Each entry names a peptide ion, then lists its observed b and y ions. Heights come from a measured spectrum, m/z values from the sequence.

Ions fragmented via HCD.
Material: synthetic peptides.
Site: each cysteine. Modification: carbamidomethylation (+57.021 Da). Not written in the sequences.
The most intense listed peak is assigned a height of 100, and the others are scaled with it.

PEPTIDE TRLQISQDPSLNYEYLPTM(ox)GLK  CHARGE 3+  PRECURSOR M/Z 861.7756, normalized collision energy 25
147.113 3 y1+
258.156 3 b2+
317.218 4 y3+
331.681 5 y6++
371.240 2 b3+
388.223 2 y7++
464.254 2 y4+
469.754 2 y8++
471.754 3 b8++
499.299 6 b4+
520.280 3 b9++
563.796 6 b10++
565.301 3 y5+
612.383 23 b5+
615.807 3 y10++
620.338 7 b11++
662.354 100 y6+
672.829 2 y11++
677.360 22 b12++
699.415 5 b6+
729.371 1 y12++
758.891 35 b13++
772.887 1 y13++
775.438 37 y7+
821.413 16 y14++
823.413 22 b14++
827.473 15 b7+
878.927 3 y15++
904.944 19 b15++
938.502 57 y8+
942.500 43 b8+
961.486 9 b16++
986.472 1 y17++
1039.553 1 b9+
1043.014 1 y18++
1060.537 1 b18++
1067.544 43 y9+
1126.585 13 b10+
1163.585 1 y20++
1230.608 21 y10+
1239.669 19 b11+
1344.650 19 y11+
1353.712 10 b12+
1457.734 1 y12+
1516.775 2 b13+
1544.766 1 y13+
1641.819 1 y14+
1645.818 2 b14+
1921.965 1 b16+

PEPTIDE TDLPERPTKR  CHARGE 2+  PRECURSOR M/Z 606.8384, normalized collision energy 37
175.119 31 y1+
217.082 15 b2+
303.214 2 y2+
329.211 9 y5++
330.166 2 b3+
404.262 1 y3+
442.259 9 y7++
498.801 100 y8++
501.314 9 y4+
556.315 1 y9++
712.362 3 b6+
883.511 2 y7+
1038.558 7 b9+

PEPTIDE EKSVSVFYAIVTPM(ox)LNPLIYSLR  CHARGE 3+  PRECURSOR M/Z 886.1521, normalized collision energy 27
175.119 5 y1+
375.235 7 y3+
431.263 5 y7++
506.261 8 b9++
538.298 16 y4+
562.803 4 b10++
612.337 4 b11++
630.346 5 b6+
651.382 12 y5+
666.871 100 y11++
717.395 29 y12++
764.466 4 y6+
777.414 6 b7+
861.519 57 y7+
940.477 8 b8+
975.562 25 y8+
1011.515 21 b9+
1088.646 13 y9+
1124.599 18 b10+
1223.667 14 b11+
1235.682 5 y10+
1324.715 17 b12+
1332.734 64 y11+
1433.782 13 y12+
1532.850 6 y13+